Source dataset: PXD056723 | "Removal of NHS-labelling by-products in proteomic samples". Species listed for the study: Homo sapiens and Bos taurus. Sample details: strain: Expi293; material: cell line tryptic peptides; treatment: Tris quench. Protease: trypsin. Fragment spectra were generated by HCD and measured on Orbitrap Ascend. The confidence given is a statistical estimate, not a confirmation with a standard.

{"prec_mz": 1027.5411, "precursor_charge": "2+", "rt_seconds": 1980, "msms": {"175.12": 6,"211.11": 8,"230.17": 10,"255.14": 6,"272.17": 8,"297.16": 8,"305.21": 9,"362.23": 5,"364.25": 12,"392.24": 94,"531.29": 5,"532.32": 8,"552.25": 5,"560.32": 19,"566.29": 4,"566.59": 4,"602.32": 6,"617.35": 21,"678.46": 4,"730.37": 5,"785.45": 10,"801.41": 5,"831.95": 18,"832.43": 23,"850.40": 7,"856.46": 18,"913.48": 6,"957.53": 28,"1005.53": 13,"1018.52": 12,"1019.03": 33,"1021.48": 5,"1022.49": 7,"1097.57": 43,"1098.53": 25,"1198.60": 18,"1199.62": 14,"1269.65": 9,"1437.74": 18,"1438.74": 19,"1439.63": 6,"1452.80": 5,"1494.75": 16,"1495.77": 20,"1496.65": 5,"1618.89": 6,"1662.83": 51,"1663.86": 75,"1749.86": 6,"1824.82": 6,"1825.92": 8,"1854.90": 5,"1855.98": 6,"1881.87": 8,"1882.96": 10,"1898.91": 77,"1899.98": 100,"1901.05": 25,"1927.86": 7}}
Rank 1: [TMTpro]-SPAGPAATPAQAQAASTPR
Probability correct: 99%
Theoretical neutral mass: 2053.0877 Da | Matched intensity: 54% | Bonds covered: 12 of 18 | Protein match: Treacle protein (TCOF1, Q13428) | Taxon: Homo sapiens | Order not shown by the fragments: P2-A3, P5-A6, P9-Q11, A15-T17
Labelled peaks: b1 = 392.24 | b16-18 = 1663.86 | y18 = 1662.83 | y11 = 1097.57 | p-17(2+) = 1019.03 | b8 = 957.53 | b4 = 617.35 | y15 iso1 = 1438.74 | b3 = 560.32 | b7 = 856.46 | y15 = 1437.74 | y12 = 1198.60 | y16 = 1494.75 | p-18(2+) = 1018.52 | a1 = 364.25 | b6 = 785.45 | y13 = 1269.65 | intact tag = 305.21 | y2 = 272.17 | y1 = 175.12 | y6 = 602.32 | y2-17 = 255.14 | y5 = 531.29 | y7 = 730.37 | b13 = 1452.80 | y8 = 801.41